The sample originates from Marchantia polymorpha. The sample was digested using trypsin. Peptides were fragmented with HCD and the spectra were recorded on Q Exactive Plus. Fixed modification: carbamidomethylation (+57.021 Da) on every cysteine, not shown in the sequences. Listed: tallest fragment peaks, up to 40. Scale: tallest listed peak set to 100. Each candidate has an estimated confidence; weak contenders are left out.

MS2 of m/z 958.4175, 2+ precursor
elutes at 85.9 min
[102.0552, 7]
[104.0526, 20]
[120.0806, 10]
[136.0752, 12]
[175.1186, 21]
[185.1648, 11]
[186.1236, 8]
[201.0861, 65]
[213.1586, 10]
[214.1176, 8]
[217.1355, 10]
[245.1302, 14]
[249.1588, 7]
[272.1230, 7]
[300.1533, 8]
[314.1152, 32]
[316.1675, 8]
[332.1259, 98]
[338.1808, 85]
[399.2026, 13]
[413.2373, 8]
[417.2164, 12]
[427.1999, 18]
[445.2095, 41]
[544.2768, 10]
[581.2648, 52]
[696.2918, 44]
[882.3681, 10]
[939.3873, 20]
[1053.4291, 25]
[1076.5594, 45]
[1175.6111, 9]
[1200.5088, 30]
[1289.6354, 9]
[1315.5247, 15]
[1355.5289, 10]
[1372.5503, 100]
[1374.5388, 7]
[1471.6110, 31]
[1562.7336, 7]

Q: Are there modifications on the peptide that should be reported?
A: Yes: deamidation on N12.

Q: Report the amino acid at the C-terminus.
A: Residue: arginine (R).

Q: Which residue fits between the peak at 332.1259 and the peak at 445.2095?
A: Gap 113.0836: leucine or isoleucine (L/I), residue mass 113.0841.

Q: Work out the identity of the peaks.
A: 175.1186 = y1 | 338.1808 = y2 | 581.2648 = y5 | 696.2918 = y6 | 882.3681 = y7 | 939.3873 = y8 | 1053.4291 = y9 | 1200.5088 = y10 | 1315.5247 = y11 | 1372.5503 = y12 | 1471.6110 = y13 | 201.0861 = b2 | 332.1259 = b3 | 445.2095 = b4 | 544.2768 = b5 | 1355.5289 = y12-NH3 | 314.1152 = b3-H2O | 427.1999 = b4-H2O | 102.0552 = a1 | 417.2164 = a4 | 185.1648 = internal LV-CO | 213.1586 = internal LV | 217.1355 = internal ML-CO | 245.1302 = internal ML | 272.1230 = internal VGD | 316.1675 = internal AML | 104.0526 = imm M | 120.0806 = imm F | 136.0752 = imm Y

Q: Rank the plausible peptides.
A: EAMLVGDFNGWN(deam)GADYR
Confidence in the match: firm